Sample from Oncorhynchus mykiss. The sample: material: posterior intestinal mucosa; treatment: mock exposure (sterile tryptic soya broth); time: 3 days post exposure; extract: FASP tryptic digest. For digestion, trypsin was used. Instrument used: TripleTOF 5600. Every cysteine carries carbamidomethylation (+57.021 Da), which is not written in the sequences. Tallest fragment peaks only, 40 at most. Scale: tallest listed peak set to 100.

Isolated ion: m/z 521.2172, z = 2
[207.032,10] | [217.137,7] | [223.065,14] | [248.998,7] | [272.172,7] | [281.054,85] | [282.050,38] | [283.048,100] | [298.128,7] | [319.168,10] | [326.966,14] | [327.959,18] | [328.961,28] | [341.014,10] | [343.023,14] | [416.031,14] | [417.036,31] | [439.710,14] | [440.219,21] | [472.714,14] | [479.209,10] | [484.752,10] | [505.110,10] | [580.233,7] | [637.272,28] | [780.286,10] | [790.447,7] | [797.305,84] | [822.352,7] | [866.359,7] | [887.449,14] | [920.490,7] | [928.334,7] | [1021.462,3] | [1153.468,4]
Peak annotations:
319.168: y3
479.209: y4
637.272: y6
797.305: y7
928.334: y8
780.286: b7
217.137: a2
First choice: IMCGTCGSR
Confidence: 99%
Formula: C38H68N14O14S3 | Mass error: -0.3 ppm | Share of listed intensity explained: 23% | Bonds covered: 6 of 8 | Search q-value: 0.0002 | Precursor neutral mass: 1040.420 Da | Stretches of unproven order: G4-T5, S8-R9